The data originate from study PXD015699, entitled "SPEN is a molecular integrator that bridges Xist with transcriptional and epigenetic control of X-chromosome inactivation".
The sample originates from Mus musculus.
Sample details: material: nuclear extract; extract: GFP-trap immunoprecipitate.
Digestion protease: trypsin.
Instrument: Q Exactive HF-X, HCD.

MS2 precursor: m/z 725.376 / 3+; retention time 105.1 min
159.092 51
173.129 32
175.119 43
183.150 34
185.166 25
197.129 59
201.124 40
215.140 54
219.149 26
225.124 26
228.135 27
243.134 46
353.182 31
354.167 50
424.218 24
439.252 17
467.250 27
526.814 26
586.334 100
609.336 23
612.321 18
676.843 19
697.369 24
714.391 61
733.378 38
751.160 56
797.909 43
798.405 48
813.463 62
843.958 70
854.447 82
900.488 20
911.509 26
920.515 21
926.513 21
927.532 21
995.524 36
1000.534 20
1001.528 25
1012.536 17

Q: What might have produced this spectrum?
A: {"(pyro)-QIEILELEDLEKEYSLAR": "confident"}

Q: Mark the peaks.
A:
175.119 → y1 +R
609.336 → y5
995.524 → y8 +EKE
612.321 → y10 2+ +DL
676.843 → y11 2+ +E
733.378 → y12 2+ +L
797.909 → y13 2+ +E
854.447 → y14 2+ +L
225.124 → b2 +(pyro)-QI
354.167 → b3 +E
467.250 → b4 +I
197.129 → a2
798.405 → y13 2+ iso1